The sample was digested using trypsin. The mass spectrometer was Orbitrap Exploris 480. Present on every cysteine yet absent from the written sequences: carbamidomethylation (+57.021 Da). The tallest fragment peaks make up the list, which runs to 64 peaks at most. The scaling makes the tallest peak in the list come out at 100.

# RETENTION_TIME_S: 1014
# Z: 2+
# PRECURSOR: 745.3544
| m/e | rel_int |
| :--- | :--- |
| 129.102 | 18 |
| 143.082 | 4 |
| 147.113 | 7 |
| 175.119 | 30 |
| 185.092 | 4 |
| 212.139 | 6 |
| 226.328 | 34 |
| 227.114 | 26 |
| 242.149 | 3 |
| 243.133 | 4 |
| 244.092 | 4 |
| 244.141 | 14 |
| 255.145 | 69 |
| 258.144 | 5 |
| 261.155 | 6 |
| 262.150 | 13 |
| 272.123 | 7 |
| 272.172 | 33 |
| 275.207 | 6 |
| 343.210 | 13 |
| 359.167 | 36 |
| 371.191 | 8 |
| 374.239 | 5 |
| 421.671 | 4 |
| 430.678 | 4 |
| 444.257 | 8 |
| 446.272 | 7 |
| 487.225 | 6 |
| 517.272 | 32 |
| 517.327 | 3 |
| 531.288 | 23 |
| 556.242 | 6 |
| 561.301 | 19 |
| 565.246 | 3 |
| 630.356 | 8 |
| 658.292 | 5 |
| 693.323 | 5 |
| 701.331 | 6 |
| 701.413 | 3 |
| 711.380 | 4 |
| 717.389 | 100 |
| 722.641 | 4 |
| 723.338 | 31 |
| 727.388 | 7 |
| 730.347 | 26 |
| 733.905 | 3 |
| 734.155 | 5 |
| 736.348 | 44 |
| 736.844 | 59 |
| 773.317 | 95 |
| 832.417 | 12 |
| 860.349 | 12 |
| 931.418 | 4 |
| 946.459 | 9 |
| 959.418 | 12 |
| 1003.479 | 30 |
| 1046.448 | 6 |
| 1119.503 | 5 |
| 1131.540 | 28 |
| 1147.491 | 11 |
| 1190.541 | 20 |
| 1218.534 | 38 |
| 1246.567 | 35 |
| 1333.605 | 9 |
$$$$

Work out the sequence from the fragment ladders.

Precursor m/z 745.3544 at 2+ works out to 1488.694 Da neutral mass.

y ladder, starting at 19.018 for water plus a proton, read from the C-terminus:
y1 175.119: +156.101 = R
y2 272.172: +97.053 = P
y3 343.210: +71.038 = A
y4 444.257: +101.047 = T
y5 531.288: +87.031 = S
y6 630.356: +99.068 = V
y7 717.389: +87.033 = S
y8 832.417: +115.028 = D
y9 946.459: +114.042 = N
y10 1003.479: +57.020 = G
y11 1131.540: +128.061 = Q
y12 1246.567: +115.027 = D
Last y -> MH+ (whole peptide): 243.13 = maybe D + K, or R + S; order not shown

b fragments, read from the N-terminus, starting with one proton (1.007):
b2 244.141: +243.134 = maybe D + K, or R + S; order not shown
b3 359.167: +115.026 = D
b4 487.225: +128.058 = Q
b6 658.292: +171.067 = maybe G + N; order not shown
b7 773.317: +115.025 = D
b8 860.349: +87.032 = S
b9 959.418: +99.069 = V
b10 1046.448: +87.030 = S
b11 1147.491: +101.043 = T
b12 1218.534: +71.043 = A
MH+ minus water minus the last b ion: 253.16 = maybe P + R; order not shown

Partial sequence: <gap 243.134>DQGNDSVSTAPR.

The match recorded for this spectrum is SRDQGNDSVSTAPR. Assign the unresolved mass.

243.134: SR, 243.133 by calculation
Calculated mass 1488.692 Da; observed 1488.694 Da.

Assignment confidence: 99%
Peak assignments: y1 (175.119) | b2-NH3 (227.114) | DQ internal (244.092) | b2 (244.141) | y2-NH3 (255.145) | y2 (272.172) | y3 (343.210) | b3 (359.167) | b8-H2O++ (421.671) | b8++ (430.678) | y4 (444.257) | b4 (487.225) | y5 (531.288) | b11-H2O++ (565.246) | y6 (630.356) | b6 (658.292) | y13-NH3++ (693.323) | y7 (717.389) | precursor-H2O++ (736.348) | precursor-NH3++ (736.844) | b7 (773.317) | y8 (832.417) | b8 (860.349) | a9 (931.418) | y9 (946.459) | b9 (959.418) | y10 (1003.479) | b10 (1046.448) | a11 (1119.503) | y11 (1131.540) | b11 (1147.491) | a12 (1190.541) | b12 (1218.534) | y12 (1246.567)